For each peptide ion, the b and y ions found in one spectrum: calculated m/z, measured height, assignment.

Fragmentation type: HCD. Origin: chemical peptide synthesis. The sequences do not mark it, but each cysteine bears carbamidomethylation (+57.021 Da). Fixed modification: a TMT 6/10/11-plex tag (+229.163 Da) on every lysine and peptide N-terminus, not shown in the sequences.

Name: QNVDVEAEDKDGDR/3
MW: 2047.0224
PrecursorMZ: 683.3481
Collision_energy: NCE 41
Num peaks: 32
175.119 629 y1
290.146 20 y2
347.167 999 y3
358.229 240 b1
410.230 240 y5++
462.194 180 y4
467.743 50 y6++
472.272 290 b2
532.265 10 y7++
567.783 80 y8++
571.340 100 b3
632.304 20 y9++
681.839 120 y10++
686.367 639 b4
739.352 20 y11++
785.435 130 b5
788.886 10 y12++
793.925 20 b10++
819.452 70 y5
845.908 20 y13++
851.438 70 b11++
914.478 120 b6
934.479 20 y6
937.463 40 b13++
985.515 40 b7
1063.522 10 y7
1114.558 30 b8
1134.559 30 y8
1229.585 80 b9
1263.601 10 y9
1362.670 20 y10
1477.697 10 y11

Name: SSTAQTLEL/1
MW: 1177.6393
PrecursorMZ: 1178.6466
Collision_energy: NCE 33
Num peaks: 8
317.202 210 b1
404.234 230 b2
505.282 569 b3
576.319 729 b4
704.378 999 b5
805.425 869 b6
918.509 639 b7
1047.552 679 b8

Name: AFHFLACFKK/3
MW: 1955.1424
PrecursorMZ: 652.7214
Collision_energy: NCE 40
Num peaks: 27
293.171 340 b3++
301.207 899 b1
366.705 190 b4++
367.270 30 y2++
376.276 749 y1
423.247 60 b5++
440.805 70 y3++
448.276 899 b2
458.766 50 b6++
520.820 140 y4++
556.339 250 y5++
585.335 999 b3
612.881 280 y6++
686.415 340 y7++
732.403 509 b4
733.534 160 y2
754.944 300 y8++
790.944 50 b9++
828.478 130 y9++
845.487 350 b5
880.602 170 y3
916.524 250 b6
1040.633 280 y4
1076.555 110 b7
1111.670 400 y5
1224.754 340 y6
1371.822 170 y7

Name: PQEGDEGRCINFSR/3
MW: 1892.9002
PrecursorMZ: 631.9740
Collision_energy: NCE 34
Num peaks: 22
175.119 150 y1
262.151 20 y2
409.219 30 y3
455.282 50 b2
505.253 410 y8++
523.262 80 y4
549.773 90 b8++
569.775 999 y9++
584.324 100 b3
629.788 40 b9++
636.346 70 y5
641.346 20 b4
655.799 130 y11++
686.330 40 b10++
720.320 30 y12++
743.351 140 b11++
756.373 480 b5
784.350 10 y13++
796.377 110 y6
816.885 60 b12++
860.402 120 b13++
885.415 120 b6